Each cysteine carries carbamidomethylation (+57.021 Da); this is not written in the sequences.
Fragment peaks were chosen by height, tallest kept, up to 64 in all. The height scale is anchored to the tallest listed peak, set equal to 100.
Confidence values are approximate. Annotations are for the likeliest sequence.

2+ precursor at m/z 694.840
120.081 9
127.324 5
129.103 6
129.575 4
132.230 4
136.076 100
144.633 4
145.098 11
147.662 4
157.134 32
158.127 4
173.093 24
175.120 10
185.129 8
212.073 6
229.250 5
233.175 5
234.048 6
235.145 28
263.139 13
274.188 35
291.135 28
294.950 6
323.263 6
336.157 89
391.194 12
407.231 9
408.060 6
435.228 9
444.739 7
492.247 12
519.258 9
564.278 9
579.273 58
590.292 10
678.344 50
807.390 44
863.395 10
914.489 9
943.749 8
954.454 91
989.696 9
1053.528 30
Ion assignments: 175.120 y1 +R | 391.194 y3 +SE | 492.247 y4 +T | 579.273 y5 +S | 678.344 y6 +V | 807.390 y7 +E | 954.454 y8 +F | 1053.528 y9 +V | 173.093 b2 +TA | 336.157 b3 +Y | 435.228 b4 +V | 564.278 b5-H2O | 145.098 a2 | 407.231 a4 | 235.145 internal YV-CO | 263.139 internal YV | 120.081 immonium F | 136.076 immonium Y
Proposed peptide: TAYVFEVSTSER (prob. 99%)
Mods: none; Calculated monoisotopic mass: 1387.6620 Da; Share of listed intensity explained: 72%; Cleavages seen: 9 of 11; Observed mass: 1387.665 Da; Order not shown by the fragments: T1-A2, S10-E11

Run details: Organism(s): Homo sapiens. Precursor fragmentation: HCD.